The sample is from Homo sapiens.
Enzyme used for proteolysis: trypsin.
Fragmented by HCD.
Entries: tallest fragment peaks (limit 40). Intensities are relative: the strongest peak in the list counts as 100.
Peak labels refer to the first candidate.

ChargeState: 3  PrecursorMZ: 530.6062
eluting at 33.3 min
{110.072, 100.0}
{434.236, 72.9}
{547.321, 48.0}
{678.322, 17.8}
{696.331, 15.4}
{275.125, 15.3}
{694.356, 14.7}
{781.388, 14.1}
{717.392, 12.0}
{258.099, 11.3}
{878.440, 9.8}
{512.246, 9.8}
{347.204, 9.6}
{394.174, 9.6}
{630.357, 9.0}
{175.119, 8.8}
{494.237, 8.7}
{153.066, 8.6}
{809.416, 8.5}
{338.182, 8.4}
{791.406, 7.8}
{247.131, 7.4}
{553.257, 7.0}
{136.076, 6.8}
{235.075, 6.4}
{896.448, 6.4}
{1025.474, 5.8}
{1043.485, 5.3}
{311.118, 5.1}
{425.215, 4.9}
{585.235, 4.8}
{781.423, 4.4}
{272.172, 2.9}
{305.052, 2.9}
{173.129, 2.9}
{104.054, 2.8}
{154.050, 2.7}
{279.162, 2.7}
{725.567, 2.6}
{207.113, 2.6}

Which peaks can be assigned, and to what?
175.119,y(1) +R
347.204,y(3) +AT
434.236,y(4) +S
547.321,y(5) +I
694.356,y(6) +M[Oxidation]
781.388,y(7) +S
338.182,b(3) +SLH
425.215,b(4) +S
512.246,b(5) +S
696.331,b(7) +PS
809.416,b(8) +L
896.448,b(9) +S
1043.485,b(10) +M[Oxidation]
630.357,y(6)-CH4SO
717.392,y(7)-CH4SO
494.237,b(5)-H2O
678.322,b(7)-H2O
791.406,b(8)-H2O
878.440,b(9)-H2O
1025.474,b(10)-H2O
173.129,a(2)
781.423,a(8)
235.075,internal SM[Oxidation]
104.054,imm(M)
110.072,imm(H)

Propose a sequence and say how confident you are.
SLHSSPSLSM[Oxidation]ISATR
ID confidence: confident, 99%
Other candidates: nothing close

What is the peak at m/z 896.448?
The signal at m/z 896.448 is annotated b(9): the first 9 residues (SLHSSPSLS), charge 1+.

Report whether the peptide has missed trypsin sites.
The peptide contains none.

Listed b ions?
b3, b4, b5, b7, b8, b9 and b10.

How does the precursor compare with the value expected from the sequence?
Using the theoretical m/z of 530.6032, one obtains an error of +5.6 ppm.